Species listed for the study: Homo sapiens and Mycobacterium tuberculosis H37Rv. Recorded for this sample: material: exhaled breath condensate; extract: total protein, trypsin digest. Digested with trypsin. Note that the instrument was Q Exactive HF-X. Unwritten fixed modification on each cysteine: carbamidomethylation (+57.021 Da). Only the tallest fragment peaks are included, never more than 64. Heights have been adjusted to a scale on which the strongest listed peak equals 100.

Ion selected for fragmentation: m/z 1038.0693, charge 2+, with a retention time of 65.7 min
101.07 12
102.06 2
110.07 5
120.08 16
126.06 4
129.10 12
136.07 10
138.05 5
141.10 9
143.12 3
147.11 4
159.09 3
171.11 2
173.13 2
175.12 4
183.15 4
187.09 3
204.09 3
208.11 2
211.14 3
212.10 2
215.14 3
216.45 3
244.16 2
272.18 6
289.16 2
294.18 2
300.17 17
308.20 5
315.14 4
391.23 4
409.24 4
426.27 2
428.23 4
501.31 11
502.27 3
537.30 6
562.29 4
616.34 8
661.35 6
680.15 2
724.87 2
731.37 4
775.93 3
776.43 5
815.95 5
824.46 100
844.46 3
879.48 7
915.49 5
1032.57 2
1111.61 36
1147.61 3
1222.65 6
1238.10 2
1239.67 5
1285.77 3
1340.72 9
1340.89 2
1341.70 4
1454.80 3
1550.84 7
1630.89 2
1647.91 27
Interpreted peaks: 101.07 is imm(Q), 143.12 is VA-CO internal, 159.09 is imm(W), 171.11 is VA internal, 175.12 is y1, 183.15 is PL-CO internal, 211.14 is PL internal, 215.14 is LT internal, 272.18 is a2, 289.16 is y2, 300.17 is b2, 308.20 is PPL internal, 315.14 is WQ internal, 409.24 is PPLT internal, 428.23 is b3, 501.31 is y4, 537.30 is PPLTQ internal, 616.34 is y5, 731.37 is y6, 775.93 is y14^2, 776.43 is y14^2 isotope, 815.95 is y15-NH3^2, 824.46 is y15^2, 844.46 is y7, 879.48 is y16-H2O^2, 915.49 is y8, 1111.61 is y10, 1222.65 is y11-NH3, 1239.67 is y11, 1340.72 is y12, 1550.84 is y14, 1630.89 is y15-NH3, 1647.91 is y15
Assignment: LWQPPLTQPVAIDDLVNR (firm, 99%)
Elemental formula: C95H151N25O27 | Calculated monoisotopic mass: 2074.1211 Da | Mass error: +1.4 ppm | Bonds covered: 13 of 17 | From protein: ESX-5 secretion system protein EccC5 (eccC5, P9WNA5) | Neutral mass: 2074.124 Da